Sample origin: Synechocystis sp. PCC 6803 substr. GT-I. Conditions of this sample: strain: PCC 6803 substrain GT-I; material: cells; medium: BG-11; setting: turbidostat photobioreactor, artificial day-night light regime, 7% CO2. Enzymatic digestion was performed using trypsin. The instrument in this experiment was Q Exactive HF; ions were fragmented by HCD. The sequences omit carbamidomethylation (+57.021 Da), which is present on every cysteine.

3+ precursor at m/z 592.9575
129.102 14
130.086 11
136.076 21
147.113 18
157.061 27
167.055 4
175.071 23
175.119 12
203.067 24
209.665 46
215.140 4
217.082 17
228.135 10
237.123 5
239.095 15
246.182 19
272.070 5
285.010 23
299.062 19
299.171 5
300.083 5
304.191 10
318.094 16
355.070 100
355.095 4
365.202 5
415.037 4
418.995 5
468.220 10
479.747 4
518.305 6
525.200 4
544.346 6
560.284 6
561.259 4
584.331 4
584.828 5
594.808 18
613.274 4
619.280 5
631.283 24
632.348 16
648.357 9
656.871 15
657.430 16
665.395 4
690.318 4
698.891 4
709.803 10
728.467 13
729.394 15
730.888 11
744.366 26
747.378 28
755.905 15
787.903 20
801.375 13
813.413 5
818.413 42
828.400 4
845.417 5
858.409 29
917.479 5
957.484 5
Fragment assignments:
129.10: y1-H2O
130.09: y1-NH3
147.11: y1
175.07: a2
203.07: b2
246.18: y2
299.17: internal-ALN
300.08: b3-H2O
318.09: b3
525.20: b9 2+
544.35: y5
584.33: y11-NH3 2+
584.83: y11-NH3 2+ isotope
648.36: y12-NH3 2+
656.87: y12 2+
657.43: y6
709.80: b13 2+
728.47: y7
755.91: y14-CH4SO 2+
787.90: y14 2+
813.41: y15-CH4SO 2+
845.42: y15 2+
Possible peptides:
#1 SDDM(+15.99)QGRNEALNAIVK: 0.99
Modified residues: oxidation on M4
Calculated monoisotopic mass: 1775.8472 Da
Precursor mass error: +1.9 ppm
Bond coverage: 10 of 15
Protein match: DNA-directed RNA polymerase subunit beta (rpoB, P77965)
Species: Synechocystis sp.